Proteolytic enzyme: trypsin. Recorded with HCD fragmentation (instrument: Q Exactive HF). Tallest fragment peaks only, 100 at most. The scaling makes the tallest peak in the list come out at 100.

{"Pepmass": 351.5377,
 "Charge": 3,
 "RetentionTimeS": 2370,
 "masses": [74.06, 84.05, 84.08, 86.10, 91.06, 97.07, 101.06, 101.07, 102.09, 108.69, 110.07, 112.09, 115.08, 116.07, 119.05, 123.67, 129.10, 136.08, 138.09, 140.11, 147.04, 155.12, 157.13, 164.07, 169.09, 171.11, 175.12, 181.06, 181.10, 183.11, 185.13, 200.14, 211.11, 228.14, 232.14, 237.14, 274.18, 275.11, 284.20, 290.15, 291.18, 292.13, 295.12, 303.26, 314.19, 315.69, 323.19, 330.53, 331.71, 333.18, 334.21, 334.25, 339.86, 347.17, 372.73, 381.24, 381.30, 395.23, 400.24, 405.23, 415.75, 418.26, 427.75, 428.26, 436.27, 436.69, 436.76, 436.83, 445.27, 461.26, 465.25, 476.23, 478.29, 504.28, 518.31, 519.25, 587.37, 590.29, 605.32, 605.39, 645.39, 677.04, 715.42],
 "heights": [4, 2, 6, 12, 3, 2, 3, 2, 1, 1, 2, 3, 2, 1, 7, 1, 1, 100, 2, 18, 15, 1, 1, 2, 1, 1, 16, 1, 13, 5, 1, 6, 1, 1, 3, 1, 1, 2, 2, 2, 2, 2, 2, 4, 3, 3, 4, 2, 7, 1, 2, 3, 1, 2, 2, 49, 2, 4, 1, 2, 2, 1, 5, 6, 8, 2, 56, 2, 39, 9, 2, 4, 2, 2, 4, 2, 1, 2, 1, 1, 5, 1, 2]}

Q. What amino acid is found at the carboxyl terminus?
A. R, that is, arginine.

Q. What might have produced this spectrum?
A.
1. YQVK(prop)FRR (90%)

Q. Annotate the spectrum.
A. 175.12 [y1], 478.29 [y3], 331.71 [y4^2], 381.24 [y5^2], 445.27 [y6^2], 292.13 [b2], 314.19 [y2-NH3], 461.26 [y3-NH3], 645.39 [y4-NH3], 323.19 [y4-NH3^2], 372.73 [y5-NH3^2], 436.76 [y6-NH3^2], 275.11 [b2-NH3], 200.14 [internal QV-CO], 228.14 [internal QV], 284.20 [internal VK(prop)], 587.37 [internal VK(prop)FR], 84.05 [imm Q-NH3], 101.07 [imm Q], 112.09 [imm R-NH3], 136.08 [imm Y]

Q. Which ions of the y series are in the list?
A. y1, y3, y4, y5 and y6.